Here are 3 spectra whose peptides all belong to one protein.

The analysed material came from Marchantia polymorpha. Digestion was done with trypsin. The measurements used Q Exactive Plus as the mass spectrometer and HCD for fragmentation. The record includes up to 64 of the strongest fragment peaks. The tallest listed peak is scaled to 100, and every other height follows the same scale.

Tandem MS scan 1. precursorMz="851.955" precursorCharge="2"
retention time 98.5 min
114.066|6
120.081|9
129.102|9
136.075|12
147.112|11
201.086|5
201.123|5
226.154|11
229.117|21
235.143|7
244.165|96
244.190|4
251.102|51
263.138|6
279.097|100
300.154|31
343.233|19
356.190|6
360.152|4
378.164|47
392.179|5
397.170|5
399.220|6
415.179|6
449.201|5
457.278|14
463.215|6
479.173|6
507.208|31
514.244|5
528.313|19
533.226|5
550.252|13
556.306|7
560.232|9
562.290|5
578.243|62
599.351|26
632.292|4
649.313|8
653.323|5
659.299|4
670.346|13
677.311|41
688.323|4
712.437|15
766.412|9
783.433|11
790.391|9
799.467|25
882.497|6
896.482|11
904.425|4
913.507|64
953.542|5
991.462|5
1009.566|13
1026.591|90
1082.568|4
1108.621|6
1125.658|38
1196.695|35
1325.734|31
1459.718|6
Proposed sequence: DYVEAVLNSLAANVPK
Assignment confidence: high
Ions assigned:
y1-H2O: 129.102
imm Y: 136.075
y1: 147.112
int(EA): 201.086
int(SL): 201.123
y2-H2O: 226.154
int(VE): 229.117
int(YV-CO): 235.143
y2: 244.165
a2: 251.102
int(YV): 263.138
b2: 279.097
int(VEA): 300.154
y3: 343.233
int(AANV): 356.190
b3-H2O: 360.152
b3: 378.164
int(YVE): 392.179
int(VEAV): 399.220
y4: 457.278
int(YVEA): 463.215
b4: 507.208
y5: 528.313
a5: 550.252
b5-H2O: 560.232
b5: 578.243
y6: 599.351
a6: 649.313
b6-H2O: 659.299
b6: 677.311
y7: 712.437
b7: 790.391
y8: 799.467
y9-NH3: 896.482
y9: 913.507
b9: 991.462
y10-NH3: 1009.566
y10: 1026.591
y11-NH3: 1108.621
y11: 1125.658
y12: 1196.695
y13: 1325.734

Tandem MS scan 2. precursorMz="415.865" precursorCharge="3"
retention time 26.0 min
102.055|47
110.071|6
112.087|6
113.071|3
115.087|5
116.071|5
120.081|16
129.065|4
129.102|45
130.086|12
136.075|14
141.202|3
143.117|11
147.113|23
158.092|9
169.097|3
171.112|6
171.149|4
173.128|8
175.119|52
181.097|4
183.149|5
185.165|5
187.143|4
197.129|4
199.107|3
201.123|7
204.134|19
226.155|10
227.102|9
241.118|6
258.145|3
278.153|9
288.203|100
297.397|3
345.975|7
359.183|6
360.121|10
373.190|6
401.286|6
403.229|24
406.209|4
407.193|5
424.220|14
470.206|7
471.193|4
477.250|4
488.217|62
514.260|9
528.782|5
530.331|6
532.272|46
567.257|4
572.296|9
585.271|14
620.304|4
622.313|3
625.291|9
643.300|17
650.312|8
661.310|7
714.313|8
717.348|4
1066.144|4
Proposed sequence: KPM(+15.99)DPEEDLR
Assignment confidence: high
Ions assigned:
imm E: 102.055
imm R-NH3: 112.087
y1-NH3: 158.092
y1: 175.119
int(PE-CO): 199.107
b2: 226.155
int(PE): 227.102
y2: 288.203
int(PM(+15.99)D): 360.121
b3: 373.190
y3: 403.229
b4-CH4SO: 424.220
b4-H2O: 470.206
b4-NH3: 471.193
b4: 488.217
y4-H2O: 514.260
y4: 532.272
b5-H2O: 567.257
b5: 585.271
y5-H2O: 643.300
b6-CH4SO: 650.312
y5: 661.310
b6: 714.313

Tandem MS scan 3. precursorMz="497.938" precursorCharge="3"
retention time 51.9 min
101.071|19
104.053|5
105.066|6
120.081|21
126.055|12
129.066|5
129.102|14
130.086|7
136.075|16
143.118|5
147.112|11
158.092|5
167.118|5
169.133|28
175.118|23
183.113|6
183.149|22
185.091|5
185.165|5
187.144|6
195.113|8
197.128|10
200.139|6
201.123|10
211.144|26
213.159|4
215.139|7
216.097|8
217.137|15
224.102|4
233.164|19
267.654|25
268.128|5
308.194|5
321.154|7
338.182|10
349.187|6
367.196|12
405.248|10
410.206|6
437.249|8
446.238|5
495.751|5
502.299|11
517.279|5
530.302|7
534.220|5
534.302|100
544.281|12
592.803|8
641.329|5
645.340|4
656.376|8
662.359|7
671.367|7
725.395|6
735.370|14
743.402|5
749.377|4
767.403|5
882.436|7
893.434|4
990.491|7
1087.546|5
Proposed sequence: LPPPPPGSSQPVYR
Assignment confidence: high
Ions assigned:
imm Q: 101.071
imm Y: 136.075
y1-NH3: 158.092
int(PP-CO): 167.118
int(PV-CO): 169.133
y1: 175.118
a2: 183.149
int(PP): 195.113
int(PV): 197.128
b2: 211.144
int(SQ): 216.097
y4(2+): 267.654
b3: 308.194
y2-NH3: 321.154
y2: 338.182
int(PPPG): 349.187
b4: 405.248
y7-NH3(2+): 410.206
y3: 437.249
int(PPPPG): 446.238
y9(2+): 495.751
b5: 502.299
y4-NH3: 517.279
y4: 534.302
y10(2+): 544.281
y11(2+): 592.803
y12(2+): 641.329
y5-NH3: 645.340
b7: 656.376
y5: 662.359
b8-H2O: 725.395
b8: 743.402
y6: 749.377
y8: 893.434
y9: 990.491
y10: 1087.546

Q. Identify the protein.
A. dynamin GTPase (AXG93_1838s1110, A0A176WGT2).

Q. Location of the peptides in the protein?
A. KPMDPEEDLR (758-767), DYVEAVLNSLAANVPK (775-790), LPPPPPGSSQPVYR (941-954).

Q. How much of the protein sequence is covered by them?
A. 40 of 955 residues, which is 4%.